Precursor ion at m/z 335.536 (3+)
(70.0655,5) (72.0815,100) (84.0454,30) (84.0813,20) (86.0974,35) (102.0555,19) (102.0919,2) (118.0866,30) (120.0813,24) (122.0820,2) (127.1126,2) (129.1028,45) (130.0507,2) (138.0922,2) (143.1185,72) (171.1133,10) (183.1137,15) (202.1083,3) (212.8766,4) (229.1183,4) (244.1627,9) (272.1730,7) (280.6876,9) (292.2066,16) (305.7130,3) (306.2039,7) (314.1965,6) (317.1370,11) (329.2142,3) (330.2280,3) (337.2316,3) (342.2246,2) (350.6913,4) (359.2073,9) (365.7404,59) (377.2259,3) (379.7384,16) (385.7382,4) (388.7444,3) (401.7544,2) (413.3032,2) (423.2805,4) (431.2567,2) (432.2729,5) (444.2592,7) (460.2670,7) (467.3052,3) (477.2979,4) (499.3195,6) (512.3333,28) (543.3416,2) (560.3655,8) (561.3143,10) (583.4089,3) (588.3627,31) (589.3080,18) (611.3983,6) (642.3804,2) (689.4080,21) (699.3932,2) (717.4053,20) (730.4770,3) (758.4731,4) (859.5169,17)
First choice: GLKGRVFEV (probable)
Source protein: Small ribosomal subunit protein eS1 (RPS3A, P61247)
Neutral mass: 1003.586 Da
Stretches of unproven order: G1-L2, K3-R5
Fragment matches:
ion	m/z
imm V	72.0815
a2	143.1185
imm L/I	86.0974
y1	118.0866
imm E-18	84.0454
b5	512.3333
imm F	120.0813
imm K-17	84.0813
imm E	102.0555
b7(2+)	379.7384
b2	171.1133
b8(2+)	444.2592
b6(2+)	306.2039
internal GRVF	460.2670
b6	611.3983
b7	758.4731
y2-18	229.1183
a7	730.4770
a6	583.4089
internal KGR	342.2246

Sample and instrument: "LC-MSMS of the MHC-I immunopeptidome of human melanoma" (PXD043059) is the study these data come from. This sample is of Homo sapiens origin. Sample details: extract: MHC class I immunoprecipitated peptides. No protease was added before measurement. Tandem mass spectra were obtained on orbitrap.